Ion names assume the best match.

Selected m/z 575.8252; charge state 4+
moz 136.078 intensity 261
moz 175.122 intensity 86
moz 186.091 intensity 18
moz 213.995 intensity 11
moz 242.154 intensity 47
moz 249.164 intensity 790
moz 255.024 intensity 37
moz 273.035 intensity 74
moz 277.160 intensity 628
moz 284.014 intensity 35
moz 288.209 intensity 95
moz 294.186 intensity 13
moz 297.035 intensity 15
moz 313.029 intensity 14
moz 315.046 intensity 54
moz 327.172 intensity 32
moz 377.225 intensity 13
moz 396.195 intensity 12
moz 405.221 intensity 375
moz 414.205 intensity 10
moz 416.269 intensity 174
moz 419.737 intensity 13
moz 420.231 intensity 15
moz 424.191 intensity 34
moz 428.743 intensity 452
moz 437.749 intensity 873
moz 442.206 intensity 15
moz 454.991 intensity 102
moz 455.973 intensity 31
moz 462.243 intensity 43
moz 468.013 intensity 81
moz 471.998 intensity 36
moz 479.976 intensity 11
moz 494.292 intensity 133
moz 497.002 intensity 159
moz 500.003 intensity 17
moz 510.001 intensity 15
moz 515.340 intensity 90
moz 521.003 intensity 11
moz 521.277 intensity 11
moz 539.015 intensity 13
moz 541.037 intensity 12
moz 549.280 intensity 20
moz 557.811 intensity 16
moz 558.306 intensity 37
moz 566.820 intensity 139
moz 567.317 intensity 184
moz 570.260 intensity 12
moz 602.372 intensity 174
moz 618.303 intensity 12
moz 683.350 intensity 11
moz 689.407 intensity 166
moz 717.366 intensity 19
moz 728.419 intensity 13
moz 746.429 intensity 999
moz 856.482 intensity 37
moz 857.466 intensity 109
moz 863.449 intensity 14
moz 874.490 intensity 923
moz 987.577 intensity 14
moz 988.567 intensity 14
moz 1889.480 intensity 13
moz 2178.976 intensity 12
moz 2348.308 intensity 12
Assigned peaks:
136.08,Y immonium
175.12,y1
186.09,QG internal
242.15,LQ internal
249.16,YL-CO internal
277.16,YL internal
288.21,y2
377.23,b7^2
405.22,YLQ internal
416.27,y3
428.74,y8-H2O^2
437.75,y8^2
462.24,YLQG internal
494.29,y9^2
515.34,y4
566.82,y10-H2O^2
567.32,y10-NH3^2
602.37,y5
689.41,y6
728.42,y7-H2O
746.43,y7
856.48,y8-H2O
857.47,y8-NH3
874.49,y8
987.58,y9
First choice: [Acetyl]-PTSLRVGLQRYLQGSSVQLR [90%]
PTMs: acetylation on the N-terminus; Cleavages seen: 10 of 19; From protein: Vasorin (VASN, Q6EMK4); Residues: 473-492; Taxon: Homo sapiens; Observed mass: 2299.272 Da

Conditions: Sampled organism(s): Homo sapiens. Dissociation method: HCD.